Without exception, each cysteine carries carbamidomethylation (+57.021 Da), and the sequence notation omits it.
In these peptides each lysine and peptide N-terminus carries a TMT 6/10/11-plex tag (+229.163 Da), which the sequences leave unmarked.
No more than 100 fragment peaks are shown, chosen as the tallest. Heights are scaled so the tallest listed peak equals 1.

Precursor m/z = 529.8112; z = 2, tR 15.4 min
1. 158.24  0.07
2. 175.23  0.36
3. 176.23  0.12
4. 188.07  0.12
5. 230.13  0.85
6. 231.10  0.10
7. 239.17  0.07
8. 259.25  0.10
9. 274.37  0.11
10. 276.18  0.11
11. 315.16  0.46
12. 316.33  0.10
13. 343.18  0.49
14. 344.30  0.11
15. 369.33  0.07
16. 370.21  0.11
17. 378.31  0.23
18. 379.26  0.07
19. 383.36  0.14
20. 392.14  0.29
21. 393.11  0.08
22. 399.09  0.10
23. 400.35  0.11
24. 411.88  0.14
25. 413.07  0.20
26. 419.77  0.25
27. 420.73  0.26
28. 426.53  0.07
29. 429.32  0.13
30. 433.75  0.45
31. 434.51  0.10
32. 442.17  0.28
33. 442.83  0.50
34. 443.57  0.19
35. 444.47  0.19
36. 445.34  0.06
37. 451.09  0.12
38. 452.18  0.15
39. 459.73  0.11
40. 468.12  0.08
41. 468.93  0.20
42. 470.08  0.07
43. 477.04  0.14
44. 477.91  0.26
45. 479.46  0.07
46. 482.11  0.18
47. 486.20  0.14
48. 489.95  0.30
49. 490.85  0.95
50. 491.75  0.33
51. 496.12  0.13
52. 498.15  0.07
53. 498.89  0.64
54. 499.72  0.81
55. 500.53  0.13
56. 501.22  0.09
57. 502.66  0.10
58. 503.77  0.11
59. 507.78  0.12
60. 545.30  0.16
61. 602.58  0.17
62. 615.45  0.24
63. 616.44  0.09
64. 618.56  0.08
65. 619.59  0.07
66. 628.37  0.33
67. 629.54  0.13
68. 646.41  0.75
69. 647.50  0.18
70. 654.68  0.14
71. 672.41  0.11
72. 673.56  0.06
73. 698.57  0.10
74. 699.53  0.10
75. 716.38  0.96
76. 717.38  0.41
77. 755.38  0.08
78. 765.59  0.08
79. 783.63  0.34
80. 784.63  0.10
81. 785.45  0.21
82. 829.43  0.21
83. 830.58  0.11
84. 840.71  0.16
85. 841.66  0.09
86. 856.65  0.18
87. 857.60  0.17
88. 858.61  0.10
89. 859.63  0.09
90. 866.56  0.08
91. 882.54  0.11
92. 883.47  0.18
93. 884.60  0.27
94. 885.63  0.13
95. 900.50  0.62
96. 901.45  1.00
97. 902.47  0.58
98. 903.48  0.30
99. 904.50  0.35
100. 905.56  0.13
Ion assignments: 175.23 is y1 | 276.18 is y2 | 615.45 is y5 | 716.38 is y6 | 343.18 is b1 | 545.30 is b3 | 646.41 is b4 | 783.63 is b5 | 884.60 is b6 | 442.83 is b6++ | 158.24 is y1-NH3 | 426.53 is b2-H2O | 765.59 is b5-H2O | 866.56 is b6-H2O | 315.16 is a1 | 755.38 is a5 | 616.44 is y5 iso1 | 647.50 is b4 iso1 | 717.38 is y6 iso1 | 784.63 is b5 iso1 | 885.63 is b6 iso1
Top candidate: ITTTHTR (confidence 90%)
Modifications: only the fixed ones
Monoisotopic mass: 1057.6083 Da
Precursor mass error: -0.4 ppm
Cleavages seen: 6 of 6
Protein match: 50S ribosomal protein L17 (PCAL00307_LOCUS22425, A0A7S4A8H1)
Species: Pelagomonas calceolata
Stretches of unproven order: none

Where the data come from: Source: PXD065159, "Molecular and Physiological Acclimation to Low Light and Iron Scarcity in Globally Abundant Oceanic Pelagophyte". Source species: Pelagomonas calceolata. The sample: strain: CCMP1756; material: cells; medium: Aquil synthetic seawater; mixed conditions: iron replete, deplete and resupply at high and low light, day and night, plus pooled reference; fraction: 9. Peptides were generated by digestion with trypsin. MS instrument: LTQ Orbitrap Velos | fragmentation: CID. Low-resolution MS/MS; allow 0.5 m/z on fragment masses.